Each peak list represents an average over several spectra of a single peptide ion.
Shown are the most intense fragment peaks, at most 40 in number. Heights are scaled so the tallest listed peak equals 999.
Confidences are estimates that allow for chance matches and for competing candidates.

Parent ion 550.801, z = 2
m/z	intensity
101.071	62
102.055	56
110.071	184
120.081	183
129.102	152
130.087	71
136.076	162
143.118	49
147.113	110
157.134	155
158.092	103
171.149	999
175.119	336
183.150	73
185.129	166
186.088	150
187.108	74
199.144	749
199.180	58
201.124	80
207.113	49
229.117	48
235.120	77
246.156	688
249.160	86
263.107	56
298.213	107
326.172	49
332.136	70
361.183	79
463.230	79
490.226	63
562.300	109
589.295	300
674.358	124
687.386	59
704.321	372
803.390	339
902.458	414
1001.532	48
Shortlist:
1. VVVVDVEDAR: almost certain
Calculated monoisotopic mass: 1099.5873 Da
Backbone bonds with an ion: 9 of 9
Species: Escherichia coli
Labelled peaks:
  175.119 y1
  246.156 y2
  361.183 y3
  490.226 y4
  589.295 y5
  704.321 y6
  803.390 y7
  902.458 y8
  1001.532 y9
  199.144 b2
  298.213 b3
  158.092 y1-NH3
  171.149 a2
  201.124 int(VE-CO)
  229.117 int(VE)
  102.055 Imm-E

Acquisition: The sample was prepared from Escherichia coli. Spectra were acquired by HCD fragmentation.